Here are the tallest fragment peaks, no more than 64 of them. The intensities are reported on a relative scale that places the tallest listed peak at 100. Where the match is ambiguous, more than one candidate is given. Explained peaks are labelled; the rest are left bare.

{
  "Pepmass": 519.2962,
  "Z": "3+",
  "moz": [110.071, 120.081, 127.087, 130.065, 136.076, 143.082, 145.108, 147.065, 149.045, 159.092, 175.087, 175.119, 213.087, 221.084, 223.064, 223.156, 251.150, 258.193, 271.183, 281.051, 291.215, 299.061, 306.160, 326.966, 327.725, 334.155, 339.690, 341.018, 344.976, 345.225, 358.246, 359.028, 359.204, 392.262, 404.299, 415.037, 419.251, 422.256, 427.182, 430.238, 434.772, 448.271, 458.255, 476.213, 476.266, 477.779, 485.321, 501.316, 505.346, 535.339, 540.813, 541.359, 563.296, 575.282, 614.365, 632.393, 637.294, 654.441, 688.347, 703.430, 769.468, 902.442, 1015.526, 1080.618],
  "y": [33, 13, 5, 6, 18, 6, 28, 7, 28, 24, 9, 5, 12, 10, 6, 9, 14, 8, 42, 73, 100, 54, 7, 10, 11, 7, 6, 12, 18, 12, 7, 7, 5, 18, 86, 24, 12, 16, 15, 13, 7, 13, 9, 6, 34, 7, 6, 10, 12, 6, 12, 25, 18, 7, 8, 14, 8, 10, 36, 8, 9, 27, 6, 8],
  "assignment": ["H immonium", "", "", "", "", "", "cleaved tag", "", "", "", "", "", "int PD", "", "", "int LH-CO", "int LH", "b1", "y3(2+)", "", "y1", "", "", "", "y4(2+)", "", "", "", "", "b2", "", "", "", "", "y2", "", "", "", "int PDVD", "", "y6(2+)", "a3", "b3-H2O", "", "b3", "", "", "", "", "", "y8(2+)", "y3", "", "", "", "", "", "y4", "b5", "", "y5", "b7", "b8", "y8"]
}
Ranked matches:
* [+144.1021]-ISMPDVDLHIK[+144.1021] 50%
* [+144.1021]-ISMPDVDLHLK[+144.1021] 50%
Leucine and isoleucine cannot be told apart here.

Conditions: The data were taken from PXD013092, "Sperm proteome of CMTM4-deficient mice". This sample is of Mus musculus origin. Conditions of this sample: material: sperm; itraq mix: Cmtm4 knockout and wild type. Cleavage enzyme: trypsin. For these measurements the instrument was Q Exactive.